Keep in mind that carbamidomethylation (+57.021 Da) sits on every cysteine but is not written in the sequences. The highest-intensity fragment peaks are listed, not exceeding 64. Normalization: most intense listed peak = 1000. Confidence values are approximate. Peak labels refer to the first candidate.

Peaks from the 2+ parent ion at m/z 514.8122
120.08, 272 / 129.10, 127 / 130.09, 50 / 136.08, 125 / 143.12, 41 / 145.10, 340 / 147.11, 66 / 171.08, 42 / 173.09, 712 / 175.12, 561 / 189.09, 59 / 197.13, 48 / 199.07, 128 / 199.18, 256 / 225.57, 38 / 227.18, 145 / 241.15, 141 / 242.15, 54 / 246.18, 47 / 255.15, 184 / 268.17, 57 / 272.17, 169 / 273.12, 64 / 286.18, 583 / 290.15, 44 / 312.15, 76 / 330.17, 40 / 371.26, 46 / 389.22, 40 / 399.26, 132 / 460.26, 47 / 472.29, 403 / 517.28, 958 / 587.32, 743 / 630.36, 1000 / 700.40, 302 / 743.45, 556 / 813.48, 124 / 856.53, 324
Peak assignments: y1 175.12 | y2 290.15 | y3 389.22 | y4 460.26 | y5 517.28 | y6 630.36 | y7 743.45 | y8 856.53 | b2 173.09 | b3 286.18 | b4 399.26 | y2-17 273.12 | b3-18 268.17 | a2 145.10 | int. LL-28 199.18 | int. LL 227.18 | int. LGA 242.15
ID: TALLLGAVDR
Match confidence: almost certain
Other candidates: none found
Mods: none; Calculated monoisotopic mass: 1027.6026 Da; Mass error: +7.0 ppm; Matched intensity: 64%; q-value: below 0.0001; Residues the ladder does not order: T1-A2

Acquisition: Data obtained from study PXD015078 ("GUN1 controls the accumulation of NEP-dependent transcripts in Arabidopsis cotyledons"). The specimen is from Arabidopsis thaliana. Digestion of the proteins employed trypsin. Acquired on Q Exactive.